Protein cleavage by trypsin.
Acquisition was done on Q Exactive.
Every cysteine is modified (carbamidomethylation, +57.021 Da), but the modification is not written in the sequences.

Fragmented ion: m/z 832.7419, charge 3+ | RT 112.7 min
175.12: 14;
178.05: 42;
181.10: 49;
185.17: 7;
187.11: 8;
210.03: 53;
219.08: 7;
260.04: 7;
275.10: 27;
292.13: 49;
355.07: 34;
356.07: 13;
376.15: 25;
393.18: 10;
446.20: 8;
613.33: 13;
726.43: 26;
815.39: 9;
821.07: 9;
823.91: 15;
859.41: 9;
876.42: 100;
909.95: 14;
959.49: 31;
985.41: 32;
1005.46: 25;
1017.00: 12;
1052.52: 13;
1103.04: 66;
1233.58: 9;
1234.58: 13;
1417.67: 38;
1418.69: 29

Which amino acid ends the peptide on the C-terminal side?
Arginine, R.

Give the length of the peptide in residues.
21 residues in total.

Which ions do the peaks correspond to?
y1 +R: 175.12
y5: 726.43
y11: 1417.67
y13++ +TK: 823.91
y15++ +TA: 909.95
y16++ +V: 959.49
y17++ +D: 1017.00
y18++ +A: 1052.52
y19++ +T: 1103.04
b2 +YQ: 292.13
b3 +T: 393.18
b2-NH3: 275.10
b3-NH3: 376.15
b4-H2O: 446.20
b12-NH3: 1233.58
b12-NH3 isotope: 1234.58

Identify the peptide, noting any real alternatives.
YQTADVTATKGNEFEDYFLKR
Reliability: 99%